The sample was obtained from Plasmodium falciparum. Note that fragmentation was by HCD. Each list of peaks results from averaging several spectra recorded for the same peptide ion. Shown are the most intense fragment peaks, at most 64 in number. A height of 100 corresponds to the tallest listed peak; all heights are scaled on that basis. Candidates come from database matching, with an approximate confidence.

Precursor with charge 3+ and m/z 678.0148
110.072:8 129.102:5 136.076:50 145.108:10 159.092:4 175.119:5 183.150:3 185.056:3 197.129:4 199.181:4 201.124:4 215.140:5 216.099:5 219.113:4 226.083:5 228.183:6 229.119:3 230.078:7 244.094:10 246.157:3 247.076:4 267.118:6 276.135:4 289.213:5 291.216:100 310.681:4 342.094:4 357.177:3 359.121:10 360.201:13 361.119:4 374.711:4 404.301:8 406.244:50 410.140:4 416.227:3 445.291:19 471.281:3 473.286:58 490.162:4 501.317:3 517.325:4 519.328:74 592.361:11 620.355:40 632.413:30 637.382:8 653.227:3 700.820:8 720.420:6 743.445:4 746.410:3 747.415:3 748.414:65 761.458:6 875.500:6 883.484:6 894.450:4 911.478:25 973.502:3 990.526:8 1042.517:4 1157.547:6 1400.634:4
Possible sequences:
* (+144.10)-TNLFQYMDNEIIDK(+144.10) | 99%
Theoretical neutral mass: 2031.0227 Da | Matched intensity: 85%
Fragment ions:
  136.08 imm(Y)
  145.11 intact tag
  201.12 internal ID-CO
  216.10 internal NE-CO
  226.08 internal NE-H2O
  229.12 internal ID
  230.08 internal DN
  244.09 internal NE
  246.16 b1
  247.08 internal MD
  276.14 internal FQ
  291.22 y1
  357.18 internal NEI
  359.12 internal DNE
  360.20 b2
  361.12 internal MDN
  406.24 y2
  410.14 internal YMD
  445.29 a3
  473.29 b3
  490.16 internal MDNE
  501.32 y3-H2O
  519.33 y3
  592.36 a4
  620.36 b4
  632.41 y4
  720.42 a5
  743.45 y5-H2O
  748.41 b5
  761.46 y5
  875.50 y6
  883.48 a6
  894.45 b6-NH3
  911.48 b6
  973.50 y7-NH3
  990.53 y7
  1042.52 b7
  1157.55 b8
  1400.63 b10